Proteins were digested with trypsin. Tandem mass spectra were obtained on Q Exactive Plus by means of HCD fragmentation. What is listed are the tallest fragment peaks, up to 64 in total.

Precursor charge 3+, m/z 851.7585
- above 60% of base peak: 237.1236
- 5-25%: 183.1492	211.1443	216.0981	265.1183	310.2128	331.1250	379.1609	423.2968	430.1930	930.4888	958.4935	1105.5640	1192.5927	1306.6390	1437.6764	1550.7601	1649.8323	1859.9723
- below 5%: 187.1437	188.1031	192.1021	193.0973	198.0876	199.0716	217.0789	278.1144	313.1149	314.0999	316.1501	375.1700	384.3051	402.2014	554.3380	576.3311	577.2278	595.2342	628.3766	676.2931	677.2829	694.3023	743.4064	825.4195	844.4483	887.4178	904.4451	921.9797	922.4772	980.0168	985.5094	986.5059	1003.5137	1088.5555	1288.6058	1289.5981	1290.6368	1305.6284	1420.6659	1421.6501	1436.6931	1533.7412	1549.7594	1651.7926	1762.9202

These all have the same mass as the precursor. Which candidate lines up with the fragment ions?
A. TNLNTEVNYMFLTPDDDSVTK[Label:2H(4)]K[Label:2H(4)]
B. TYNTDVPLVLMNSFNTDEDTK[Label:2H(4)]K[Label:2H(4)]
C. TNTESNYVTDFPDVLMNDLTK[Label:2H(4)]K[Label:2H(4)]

B - TYNTDVPLVLMNSFNTDEDTK[Label:2H(4)]K[Label:2H(4)]. Matched b and y ions stand at 2 for A, 22 for B and 2 for C.

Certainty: secure
Explained peaks:
internal PL-CO 183.1492
internal NT-CO 188.1031
internal NT-H2O 198.0876
internal PL 211.1443
internal NT 216.0981
a2 237.1236
b2 265.1183
internal YN 278.1144
internal VPL 310.2128
internal NTD-H2O 313.1149
internal TDV 316.1501
internal NTD 331.1250
b3 379.1609
y3 384.3051
internal PLVL 423.2968
internal NTDV 430.1930
internal PLVLM 554.3380
b5-H2O 577.2278
b5 595.2342
y5 628.3766
b6-H2O 676.2931
b6-NH3 677.2829
b6 694.3023
y6 743.4064
y14²⁺ 825.4195
y7 844.4483
b8-NH3 887.4178
b8 904.4451
y16-NH3²⁺ 921.9797
y16-NH3²⁺ isotope 922.4772
y16²⁺ 930.4888
y8 958.4935
y17²⁺ 980.0168
b9-H2O 985.5094
b9-H2O isotope 986.5059
b9 1003.5137
y9 1105.5640
y10 1192.5927
y11-NH3 1289.5981
y11 1306.6390
y12-NH3 1420.6659
y12 1437.6764
y13-NH3 1533.7412
y13 1550.7601
y14 1649.8323
y15 1762.9202
y16 1859.9723